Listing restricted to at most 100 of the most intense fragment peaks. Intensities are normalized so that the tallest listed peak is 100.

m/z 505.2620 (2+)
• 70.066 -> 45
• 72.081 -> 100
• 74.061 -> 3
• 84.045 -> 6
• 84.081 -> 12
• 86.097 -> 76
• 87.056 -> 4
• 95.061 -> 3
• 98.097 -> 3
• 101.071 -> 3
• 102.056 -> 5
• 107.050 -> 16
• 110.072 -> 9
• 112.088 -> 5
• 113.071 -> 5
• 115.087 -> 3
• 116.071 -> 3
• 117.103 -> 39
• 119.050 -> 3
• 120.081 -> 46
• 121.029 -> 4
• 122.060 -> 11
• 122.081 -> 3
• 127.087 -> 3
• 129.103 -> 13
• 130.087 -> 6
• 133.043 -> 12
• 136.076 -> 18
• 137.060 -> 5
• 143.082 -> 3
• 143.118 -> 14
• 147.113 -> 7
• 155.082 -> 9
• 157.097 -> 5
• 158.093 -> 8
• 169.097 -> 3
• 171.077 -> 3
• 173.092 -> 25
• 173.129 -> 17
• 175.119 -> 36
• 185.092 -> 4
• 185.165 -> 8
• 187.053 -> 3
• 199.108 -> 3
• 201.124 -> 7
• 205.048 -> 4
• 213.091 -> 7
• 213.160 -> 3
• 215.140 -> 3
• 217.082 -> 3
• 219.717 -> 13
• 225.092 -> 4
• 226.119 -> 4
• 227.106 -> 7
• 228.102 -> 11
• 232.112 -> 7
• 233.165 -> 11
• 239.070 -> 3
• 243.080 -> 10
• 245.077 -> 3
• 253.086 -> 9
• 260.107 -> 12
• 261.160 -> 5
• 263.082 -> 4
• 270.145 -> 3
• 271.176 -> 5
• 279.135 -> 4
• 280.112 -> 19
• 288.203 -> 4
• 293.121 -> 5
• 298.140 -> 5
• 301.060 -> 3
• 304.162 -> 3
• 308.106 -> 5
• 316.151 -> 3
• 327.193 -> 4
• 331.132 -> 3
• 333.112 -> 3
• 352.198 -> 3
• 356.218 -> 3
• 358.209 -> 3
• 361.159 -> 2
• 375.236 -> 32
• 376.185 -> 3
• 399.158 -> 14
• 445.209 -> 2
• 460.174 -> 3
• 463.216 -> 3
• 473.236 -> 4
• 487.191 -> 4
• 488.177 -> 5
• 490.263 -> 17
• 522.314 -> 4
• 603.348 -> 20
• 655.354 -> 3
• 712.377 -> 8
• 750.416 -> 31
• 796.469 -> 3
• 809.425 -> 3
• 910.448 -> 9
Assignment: VC[Carbamidomethyl]FIDSIR [0.99]
Chemical formula: C44H72N12O13S
Matched intensity: 51%
Backbone bonds with an ion: 7 of 7
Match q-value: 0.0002
Source protein: ADP-ribosylation factor guanine nucleotide-exchange factor SEC7 (SEC7, P11075)
Species: Saccharomyces cerevisiae
Interpreted peaks: 72.081 is immonium V | 86.097 is immonium L/I | 112.088 is immonium R-NH3 | 120.081 is immonium F | 133.043 is immonium C(cam) | 158.093 is y1-NH3 | 173.129 is int(SI-CO) | 175.119 is y1 | 201.124 is int(SI) | 232.112 is a2 | 233.165 is int(FI-CO) | 260.107 is b2 | 261.160 is int(FI) | 271.176 is y2-NH3 | 280.112 is int(C[Carbamidomethyl]F-CO) | 288.203 is y2 | 298.140 is int(IDS-H2O) | 308.106 is int(C[Carbamidomethyl]F) | 316.151 is int(IDS) | 358.209 is y3-NH3 | 375.236 is y3 | 376.185 is int(FID) | 473.236 is y4-NH3 | 490.263 is y4 | 603.348 is y5 | 750.416 is y6 | 910.448 is y7

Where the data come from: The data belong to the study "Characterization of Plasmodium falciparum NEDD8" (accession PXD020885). Sample organism: Saccharomyces cerevisiae. Experimental condition: strain: BY4741; material: anti-HA immunoprecipitate of cell lysate; genotype: rub1 deletion expressing HA-tagged P. falciparum NEDD8; treatment: anti-HA immunoprecipitation; medium: YPD; extract: in-gel tryptic digest. enzyme=trypsin. Instrument: Q Exactive HF (fragmentation by HCD).